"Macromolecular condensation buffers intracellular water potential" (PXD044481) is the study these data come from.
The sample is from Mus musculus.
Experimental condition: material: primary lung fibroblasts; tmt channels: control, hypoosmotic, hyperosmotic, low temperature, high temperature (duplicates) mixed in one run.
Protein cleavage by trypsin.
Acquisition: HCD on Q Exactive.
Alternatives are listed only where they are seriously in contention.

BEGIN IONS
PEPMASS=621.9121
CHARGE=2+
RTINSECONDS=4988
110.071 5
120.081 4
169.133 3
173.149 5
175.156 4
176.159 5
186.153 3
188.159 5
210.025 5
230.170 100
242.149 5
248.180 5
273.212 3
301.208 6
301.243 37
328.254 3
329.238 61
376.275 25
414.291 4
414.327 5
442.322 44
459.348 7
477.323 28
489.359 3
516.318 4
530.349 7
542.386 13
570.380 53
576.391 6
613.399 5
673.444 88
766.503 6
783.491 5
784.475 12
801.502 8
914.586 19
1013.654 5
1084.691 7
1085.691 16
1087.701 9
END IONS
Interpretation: [TMT6plex]-VLQPVTK[TMT6plex] - confident, 99%
Molecular formula: C52[13C]8H105N11[15N]2O14
Error: -1.3 ppm
Intensity explained: 81%
Bonds covered: 6 of 6
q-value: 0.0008
From protein: Immunoglobulin superfamily member 3 (Igsf3, Q6ZQA6)
Residues: 673-679
Taxon: Mus musculus
Order not fixed by the main ion series: none
Matched peaks:
tag ion 230.170
y4+ 673.444
b1+ 329.238
b3+ 570.380
b2+ 442.322
a1+ 301.243
y2+ 477.323
y1+ 376.275
y6+ 914.586
a3+ 542.386
y5-NH3+ 784.475
y5+ 801.502
y3+ 576.391
b5+ 766.503
internal LQ 242.149
a2+ 414.327
y5-H2O+ 783.491
precursor-NH3++ 613.399